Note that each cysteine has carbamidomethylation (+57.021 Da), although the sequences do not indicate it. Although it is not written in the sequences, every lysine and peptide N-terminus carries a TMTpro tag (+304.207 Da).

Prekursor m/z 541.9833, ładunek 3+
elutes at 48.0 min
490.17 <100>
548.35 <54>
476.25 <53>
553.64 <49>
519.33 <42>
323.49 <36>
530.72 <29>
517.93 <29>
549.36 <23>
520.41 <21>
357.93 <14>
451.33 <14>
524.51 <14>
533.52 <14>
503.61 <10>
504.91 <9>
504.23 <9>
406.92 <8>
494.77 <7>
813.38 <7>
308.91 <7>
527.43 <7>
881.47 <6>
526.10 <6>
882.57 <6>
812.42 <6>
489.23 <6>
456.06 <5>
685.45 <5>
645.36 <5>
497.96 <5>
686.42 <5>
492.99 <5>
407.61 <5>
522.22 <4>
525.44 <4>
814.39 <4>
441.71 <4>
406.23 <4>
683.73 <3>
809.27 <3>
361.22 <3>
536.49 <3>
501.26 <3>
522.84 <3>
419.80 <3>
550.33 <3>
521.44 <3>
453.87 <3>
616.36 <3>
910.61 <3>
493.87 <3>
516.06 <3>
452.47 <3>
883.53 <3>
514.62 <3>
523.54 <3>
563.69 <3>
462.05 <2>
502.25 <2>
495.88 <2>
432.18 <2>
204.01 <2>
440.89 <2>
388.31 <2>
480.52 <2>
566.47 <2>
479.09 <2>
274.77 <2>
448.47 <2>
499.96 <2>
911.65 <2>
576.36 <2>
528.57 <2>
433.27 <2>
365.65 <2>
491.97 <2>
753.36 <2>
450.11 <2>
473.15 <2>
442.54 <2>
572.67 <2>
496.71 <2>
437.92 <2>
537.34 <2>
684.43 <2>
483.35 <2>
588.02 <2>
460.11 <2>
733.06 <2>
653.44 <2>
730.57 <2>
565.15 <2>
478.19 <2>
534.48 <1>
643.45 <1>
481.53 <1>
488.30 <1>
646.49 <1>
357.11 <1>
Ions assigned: {"y1+ +K": 451.33, "y2+ +P": 548.35, "y3+ +P": 645.36, "y3++": 323.49, "y6++ +PVS[Phospho]": 504.91, "y7++ +P": 553.64, "b1+ +T": 406.23, "b2+ +L": 519.33, "b3+ +P": 616.36, "b6++ +PVS[Phospho]": 490.17, "y6-H3PO4+": 910.61, "b6-H3PO4+": 881.47, "y4++ or b5++": 406.92, "y1+ M+1": 452.47, "y2+ M+1": 549.36, "y3+ M+1": 646.49, "y6-H3PO4+ M+1": 911.65}
Hits:
#1 TLPPVS[Phospho]PPK (confidence 99%)
Mods: phosphorylation on S6
Explained intensity: 47%
Protein: Eukaryotic translation initiation factor 4 gamma 1 (Eif4g1, Q6NZJ6)
Position in protein: 1226-1234
Protein's organism: Mus musculus
Observed mass: 1622.928 Da
Termini: one end was not made by the enzyme
Order not shown by the fragments: P4-S6

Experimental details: Organism: Mus musculus. Protease for the digest: Lys-C. The technique used to fragment the peptides was CID. The fragment scans are low resolution (about ±0.5 m/z).